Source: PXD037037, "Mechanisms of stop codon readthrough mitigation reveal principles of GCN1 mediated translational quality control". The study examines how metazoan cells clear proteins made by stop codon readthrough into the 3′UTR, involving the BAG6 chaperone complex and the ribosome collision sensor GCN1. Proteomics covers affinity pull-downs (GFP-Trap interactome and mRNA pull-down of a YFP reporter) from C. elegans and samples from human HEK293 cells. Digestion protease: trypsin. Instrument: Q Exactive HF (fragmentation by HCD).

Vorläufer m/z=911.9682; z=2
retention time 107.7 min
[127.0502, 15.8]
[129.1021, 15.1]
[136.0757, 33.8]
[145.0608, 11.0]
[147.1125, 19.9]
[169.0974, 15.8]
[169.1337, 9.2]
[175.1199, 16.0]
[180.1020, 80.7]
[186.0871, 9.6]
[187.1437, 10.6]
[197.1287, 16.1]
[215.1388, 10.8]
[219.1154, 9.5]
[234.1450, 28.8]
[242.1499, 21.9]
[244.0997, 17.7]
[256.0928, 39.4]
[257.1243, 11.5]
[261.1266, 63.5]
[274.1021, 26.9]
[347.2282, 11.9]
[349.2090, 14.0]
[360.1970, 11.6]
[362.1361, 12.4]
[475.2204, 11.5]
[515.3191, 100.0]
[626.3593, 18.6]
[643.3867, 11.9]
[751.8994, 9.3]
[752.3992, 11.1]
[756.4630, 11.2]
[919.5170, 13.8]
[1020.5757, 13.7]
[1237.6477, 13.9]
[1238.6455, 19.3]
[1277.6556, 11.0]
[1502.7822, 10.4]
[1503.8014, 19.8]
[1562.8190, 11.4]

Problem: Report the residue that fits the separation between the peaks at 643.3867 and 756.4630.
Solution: The observed gap, 113.0763, agrees with the residue mass of leucine or isoleucine (L/I), 113.0841.

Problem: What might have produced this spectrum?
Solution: {"IM(ox)VDAEQTYLQPAISK": "99%"}

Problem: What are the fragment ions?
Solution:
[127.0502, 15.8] n/a
[129.1021, 15.1] y1-H2O
[136.0757, 33.8] Imm-Y
[145.0608, 11.0] n/a
[147.1125, 19.9] y1
[169.0974, 15.8] int. PA
[169.1337, 9.2] n/a
[175.1199, 16.0] n/a
[180.1020, 80.7] n/a
[186.0871, 9.6] n/a
[187.1437, 10.6] n/a
[197.1287, 16.1] b2-CH4SO
[215.1388, 10.8] n/a
[219.1154, 9.5] n/a
[234.1450, 28.8] y2
[242.1499, 21.9] int. LQ
[244.0997, 17.7] n/a
[256.0928, 39.4] n/a
[257.1243, 11.5] n/a
[261.1266, 63.5] b2
[274.1021, 26.9] n/a
[347.2282, 11.9] y3
[349.2090, 14.0] n/a
[360.1970, 11.6] b3
[362.1361, 12.4] int. M(ox)VD
[475.2204, 11.5] b4
[515.3191, 100.0] y5
[626.3593, 18.6] y6-NH3
[643.3867, 11.9] y6
[751.8994, 9.3] n/a
[752.3992, 11.1] n/a
[756.4630, 11.2] y7
[919.5170, 13.8] y8
[1020.5757, 13.7] y9
[1237.6477, 13.9] n/a
[1238.6455, 19.3] n/a
[1277.6556, 11.0] y11
[1502.7822, 10.4] n/a
[1503.8014, 19.8] n/a
[1562.8190, 11.4] y14

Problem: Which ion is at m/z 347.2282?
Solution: m/z 347.2282 is identified as y3, representing the last 3 residues (ISK), charge 1+.

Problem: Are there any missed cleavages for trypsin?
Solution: No.

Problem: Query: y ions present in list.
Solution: y1, y2, y3, y5, y6, y7, y8, y9, y11 and y14.

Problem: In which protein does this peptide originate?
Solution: Proline dehydrogenase 1, mitochondrial (prdh-1, O45228, Caenorhabditis elegans), residues 388 to 403.